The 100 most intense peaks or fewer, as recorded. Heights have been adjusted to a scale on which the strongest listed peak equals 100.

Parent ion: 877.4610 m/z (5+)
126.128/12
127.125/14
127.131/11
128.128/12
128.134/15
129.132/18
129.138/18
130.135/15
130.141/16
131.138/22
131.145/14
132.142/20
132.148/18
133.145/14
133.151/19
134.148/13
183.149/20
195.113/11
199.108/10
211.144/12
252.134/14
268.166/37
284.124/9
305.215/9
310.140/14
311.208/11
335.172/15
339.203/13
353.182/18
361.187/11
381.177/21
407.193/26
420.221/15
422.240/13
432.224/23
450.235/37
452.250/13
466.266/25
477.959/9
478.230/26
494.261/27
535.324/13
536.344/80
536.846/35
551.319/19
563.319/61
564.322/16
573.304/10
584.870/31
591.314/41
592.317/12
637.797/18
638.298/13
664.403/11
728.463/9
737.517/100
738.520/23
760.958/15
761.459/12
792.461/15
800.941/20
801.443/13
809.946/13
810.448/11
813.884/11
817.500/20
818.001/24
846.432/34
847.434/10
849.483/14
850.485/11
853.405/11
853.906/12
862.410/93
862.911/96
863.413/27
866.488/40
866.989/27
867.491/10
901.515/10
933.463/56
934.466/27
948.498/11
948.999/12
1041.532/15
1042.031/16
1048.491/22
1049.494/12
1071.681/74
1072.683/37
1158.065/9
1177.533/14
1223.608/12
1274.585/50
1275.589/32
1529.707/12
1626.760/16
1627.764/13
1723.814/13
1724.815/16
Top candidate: (+304.21)-K(+304.21)PPGT(+79.97)PPPSALPLGAPPPDALPPGPTPEDSPSLETGSR
Assignment confidence: confident, 99%
Modifications: a TMTpro tag on the N-terminus, a TMTpro tag on K1 and phosphorylation on T5
Calculated mass: 4382.2696 Da
Intensity explained: 87%
Cleavages seen: 12 of 37
Protein's organism: Homo sapiens
Measured neutral mass: 4382.269 Da
Stretches of unproven order: P2-A10, P12-L21, G24-T26, P31-E34, T35-R38
Fragment ions: reporter (126.128); reporter (127.125); reporter (127.131); reporter (128.128); reporter (128.134); reporter (129.132); reporter (129.138); reporter (130.135); reporter (130.141); reporter (131.138); reporter (131.145); reporter (132.142); reporter (132.148); reporter (133.145); reporter (133.151); reporter (134.148); internal LP-CO (183.149); internal PP (195.113); internal PT (199.108); internal LP (211.144); internal PPG (252.134); internal PLG (268.166); internal PDA (284.124); intact tag (305.215); internal PPD (310.140); internal PLGA (339.203); internal PPSA (353.182); internal PPDA (381.177); internal PPPD (407.193); y4 (420.221); internal PPPSA (450.235); internal PPSAL (466.266); internal PPPDA (478.230); internal PPDAL (494.261); b5-H3PO4^2 (536.344); b5-H3PO4^2 iso1 (536.846); internal PPPSAL (563.319); internal PPPSAL iso1 (564.322); b6-H3PO4^2 (584.870); internal PPPDAL (591.314); internal PPPDAL iso1 (592.317); y12^2 (637.797); y12^2 iso1 (638.298); b1 (737.517); b1 iso1 (738.520); b10-H3PO4^2 (760.958); b10-H3PO4^2 iso1 (761.459); b10-H2O^2 (800.941); b10-H2O^2 iso1 (801.443); b10^2 (809.946); b10^2 iso1 (810.448); y16^2 (813.884); b11-H3PO4^2 (817.500); b11-H3PO4^2 iso1 (818.001); y8 (846.432); y8 iso1 (847.434); y17-H2O^2 (853.405); y17-H2O^2 iso1 (853.906); y17^2 (862.410); y17^2 iso1 (862.911); y17^2 iso2 (863.413); b11^2 (866.488); b11^2 iso1 (866.989); b11^2 iso2 (867.491); y9 (933.463); y9 iso1 (934.466); y10 (1048.491); y10 iso1 (1049.494); b5-H3PO4 (1071.681); b5-H3PO4 iso1 (1072.683); y11 (1177.533); y12 (1274.585); y12 iso1 (1275.589); y15 (1529.707); y16 (1626.760); y16 iso1 (1627.764); y17 (1723.814); y17 iso1 (1724.815)

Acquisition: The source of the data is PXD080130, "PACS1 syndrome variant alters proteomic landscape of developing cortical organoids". The material is from Homo sapiens. The sample: material: cortical organoids. Cleavage enzyme: trypsin. Fragmentation was carried out by HCD, with Orbitrap Fusion Lumos as the instrument.